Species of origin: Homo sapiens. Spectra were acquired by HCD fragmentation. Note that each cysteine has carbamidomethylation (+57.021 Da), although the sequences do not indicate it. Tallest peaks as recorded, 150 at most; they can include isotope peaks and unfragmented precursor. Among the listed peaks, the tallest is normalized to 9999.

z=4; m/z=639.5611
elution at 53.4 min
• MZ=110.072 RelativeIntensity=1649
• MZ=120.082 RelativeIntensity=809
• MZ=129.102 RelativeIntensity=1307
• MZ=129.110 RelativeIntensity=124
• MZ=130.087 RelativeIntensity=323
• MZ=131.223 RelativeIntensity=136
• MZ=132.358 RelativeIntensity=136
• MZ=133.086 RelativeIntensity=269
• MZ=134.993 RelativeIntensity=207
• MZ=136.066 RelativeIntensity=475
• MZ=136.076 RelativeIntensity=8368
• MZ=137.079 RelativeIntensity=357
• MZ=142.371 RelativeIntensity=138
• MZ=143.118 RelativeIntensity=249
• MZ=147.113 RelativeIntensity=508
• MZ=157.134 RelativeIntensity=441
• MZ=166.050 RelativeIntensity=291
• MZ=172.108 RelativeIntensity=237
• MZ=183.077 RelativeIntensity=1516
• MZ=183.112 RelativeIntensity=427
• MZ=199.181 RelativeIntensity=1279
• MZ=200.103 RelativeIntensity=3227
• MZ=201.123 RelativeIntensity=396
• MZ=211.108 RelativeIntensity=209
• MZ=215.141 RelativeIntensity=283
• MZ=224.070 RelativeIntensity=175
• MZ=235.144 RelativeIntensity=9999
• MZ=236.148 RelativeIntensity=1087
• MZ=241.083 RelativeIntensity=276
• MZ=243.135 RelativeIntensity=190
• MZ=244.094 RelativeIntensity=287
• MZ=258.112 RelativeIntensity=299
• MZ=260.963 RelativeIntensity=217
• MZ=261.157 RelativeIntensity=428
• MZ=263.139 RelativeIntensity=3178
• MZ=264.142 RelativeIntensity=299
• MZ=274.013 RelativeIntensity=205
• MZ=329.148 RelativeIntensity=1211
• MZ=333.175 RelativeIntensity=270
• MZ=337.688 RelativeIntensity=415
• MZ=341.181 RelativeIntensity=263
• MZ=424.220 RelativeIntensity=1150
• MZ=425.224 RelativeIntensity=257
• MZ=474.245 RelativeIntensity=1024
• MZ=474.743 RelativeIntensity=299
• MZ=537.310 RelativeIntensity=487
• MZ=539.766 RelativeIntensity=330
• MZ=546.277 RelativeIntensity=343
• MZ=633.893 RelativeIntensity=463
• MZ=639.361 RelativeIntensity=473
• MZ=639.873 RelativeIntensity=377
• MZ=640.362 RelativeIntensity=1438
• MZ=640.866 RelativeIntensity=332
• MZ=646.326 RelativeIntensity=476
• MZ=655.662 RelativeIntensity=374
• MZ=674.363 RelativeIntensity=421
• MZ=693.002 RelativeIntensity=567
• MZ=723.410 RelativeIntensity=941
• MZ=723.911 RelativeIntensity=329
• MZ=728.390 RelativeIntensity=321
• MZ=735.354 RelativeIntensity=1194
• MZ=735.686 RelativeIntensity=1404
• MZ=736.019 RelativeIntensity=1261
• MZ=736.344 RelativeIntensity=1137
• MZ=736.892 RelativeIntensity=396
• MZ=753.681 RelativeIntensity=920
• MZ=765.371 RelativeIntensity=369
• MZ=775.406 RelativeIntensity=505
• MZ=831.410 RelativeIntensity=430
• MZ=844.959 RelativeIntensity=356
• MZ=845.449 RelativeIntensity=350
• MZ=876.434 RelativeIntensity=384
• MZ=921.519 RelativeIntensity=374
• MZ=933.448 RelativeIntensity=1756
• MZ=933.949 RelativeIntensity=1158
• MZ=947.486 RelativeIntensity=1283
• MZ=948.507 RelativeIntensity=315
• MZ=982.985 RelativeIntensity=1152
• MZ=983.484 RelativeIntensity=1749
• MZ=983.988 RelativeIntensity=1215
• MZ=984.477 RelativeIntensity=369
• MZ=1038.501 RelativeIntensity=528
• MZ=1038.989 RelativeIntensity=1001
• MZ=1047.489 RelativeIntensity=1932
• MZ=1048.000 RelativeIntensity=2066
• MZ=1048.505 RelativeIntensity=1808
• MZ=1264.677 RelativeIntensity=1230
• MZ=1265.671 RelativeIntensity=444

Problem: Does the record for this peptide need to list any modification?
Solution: None to report.

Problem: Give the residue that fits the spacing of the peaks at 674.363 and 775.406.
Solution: It works out to 101.043, which fits threonine (T) (residue mass 101.048).

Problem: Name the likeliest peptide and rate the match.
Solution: YVAQEVDDYHAFQTLTHIYNK (confidence 99%)

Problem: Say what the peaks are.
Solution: {"110.072": "immonium H", "120.082": "immonium F", "129.102": "y1-H2O", "130.087": "y1-NH3", "136.076": "immonium Y", "137.079": "immonium Y isotope", "147.113": "y1", "172.108": "int AQ-CO", "200.103": "int AQ", "215.141": "int TL", "235.144": "a2", "236.148": "a2 isotope", "258.112": "int QE", "261.157": "y2", "263.139": "b2", "264.142": "b2 isotope", "329.148": "int AQE", "337.688": "y5²⁺", "424.220": "y3", "425.224": "y3 isotope", "537.310": "y4", "655.662": "y16³⁺", "674.363": "y5", "736.892": "y12²⁺", "775.406": "y6", "933.448": "y15²⁺", "933.949": "y15²⁺ isotope", "982.985": "y16²⁺", "983.484": "y16²⁺ isotope", "983.988": "y16²⁺ 2nd isotope", "1038.501": "y17-H2O²⁺", "1038.989": "y17-NH3²⁺", "1047.489": "y17²⁺", "1048.000": "y17²⁺ isotope", "1048.505": "y17²⁺ 2nd isotope", "1264.677": "y10", "1265.671": "y10 isotope"}